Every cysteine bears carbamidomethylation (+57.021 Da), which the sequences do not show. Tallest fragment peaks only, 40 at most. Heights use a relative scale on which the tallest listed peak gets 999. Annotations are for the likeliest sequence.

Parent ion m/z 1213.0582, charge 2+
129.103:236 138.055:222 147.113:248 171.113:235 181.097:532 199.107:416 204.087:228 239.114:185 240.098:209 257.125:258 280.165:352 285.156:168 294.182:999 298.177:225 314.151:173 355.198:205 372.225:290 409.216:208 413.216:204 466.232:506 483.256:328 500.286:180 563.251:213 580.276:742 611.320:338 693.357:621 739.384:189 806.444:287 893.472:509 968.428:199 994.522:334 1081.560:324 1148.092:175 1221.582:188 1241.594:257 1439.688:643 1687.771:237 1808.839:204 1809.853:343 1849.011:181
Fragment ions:
| m/z | ion |
|---|---|
| 147.113 | y1 |
| 294.182 | y2 |
| 409.216 | y3 |
| 466.232 | y4 |
| 580.276 | y5 |
| 693.357 | y6 |
| 806.444 | y7 |
| 893.472 | y8 |
| 994.522 | y9 |
| 1081.560 | y10 |
| 1241.594 | y11 |
| 1439.688 | y13 |
| 199.107 | b2 |
| 298.177 | b3 |
| 355.198 | b4 |
| 483.256 | b5 |
| 611.320 | b6 |
| 739.384 | b7 |
| 129.103 | y1-H2O |
| 563.251 | y5-NH3 |
| 181.097 | b2-H2O |
| 280.165 | b3-H2O |
| 968.428 | b9-H2O |
| 171.113 | a2 |
| 257.125 | internal QQ |
| 285.156 | internal VGQ |
| 413.216 | internal VGQQ |
Possible peptides:
  PTVGQQQSCPTCSTSLLNGDFK (99%)
Error: -1.3 ppm
Explained intensity: 78%
Cleavages seen: 18 of 21
Protein: Inter-alpha-trypsin inhibitor heavy chain H1 (ITIH1, A0A6J2CEM9)
Species: Zalophus californianus
Measured neutral mass: 2424.102 Da

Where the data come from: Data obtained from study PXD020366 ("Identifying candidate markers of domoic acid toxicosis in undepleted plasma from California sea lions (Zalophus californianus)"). The sample is from Zalophus californianus. Sample conditions: material: plasma, undepleted. The sample was digested using trypsin. Instrument: Orbitrap Fusion Lumos.